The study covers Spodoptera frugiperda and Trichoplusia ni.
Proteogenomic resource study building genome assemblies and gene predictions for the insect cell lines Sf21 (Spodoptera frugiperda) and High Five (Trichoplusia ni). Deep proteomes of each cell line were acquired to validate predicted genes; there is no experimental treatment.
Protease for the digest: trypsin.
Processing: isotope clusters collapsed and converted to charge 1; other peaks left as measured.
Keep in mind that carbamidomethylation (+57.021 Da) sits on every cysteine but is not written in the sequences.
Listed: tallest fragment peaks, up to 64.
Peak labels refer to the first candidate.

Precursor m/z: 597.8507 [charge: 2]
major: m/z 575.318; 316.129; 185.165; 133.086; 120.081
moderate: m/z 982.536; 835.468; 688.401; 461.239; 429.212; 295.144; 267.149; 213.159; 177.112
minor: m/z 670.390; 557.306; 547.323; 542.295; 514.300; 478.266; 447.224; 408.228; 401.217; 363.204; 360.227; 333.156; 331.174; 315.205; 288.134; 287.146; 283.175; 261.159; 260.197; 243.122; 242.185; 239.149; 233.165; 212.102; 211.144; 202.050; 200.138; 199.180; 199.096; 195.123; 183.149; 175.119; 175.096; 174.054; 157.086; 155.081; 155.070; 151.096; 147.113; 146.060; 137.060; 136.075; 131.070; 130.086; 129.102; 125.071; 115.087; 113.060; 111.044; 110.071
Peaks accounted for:
147.113 y1
260.197 y2
478.266 y3
575.318 y4
688.401 y5
835.468 y6
982.536 y7
213.159 b2
360.227 b3
129.102 y1-H2O
130.086 y1-NH3
242.185 y2-H2O
461.239 y3-NH3
557.306 y4-H2O
185.165 a2
183.149 int. LP-CO
211.144 int. LP
233.165 int. IF-CO
261.159 int. IF
267.149 int. FF-CO
288.134 int. PW(+31.99)-CO
295.144 int. FF
316.129 int. PW(+31.99)
408.228 int. IFF
429.212 int. LPW(+31.99)
542.295 int. LPW(+31.99)L
120.081 Imm-F
Putative peptide: VIFFLPW(+31.99)LK [0.90]
Modified residues: dioxidation on W7
Formula: C63H91N11O12
Calculated monoisotopic mass: 1193.6849 Da
Precursor mass error: +1.7 ppm
Matched intensity: 78%
Cleavages seen: 7 of 8
Neutral mass: 1193.687 Da
Order not shown by the fragments: V1-I2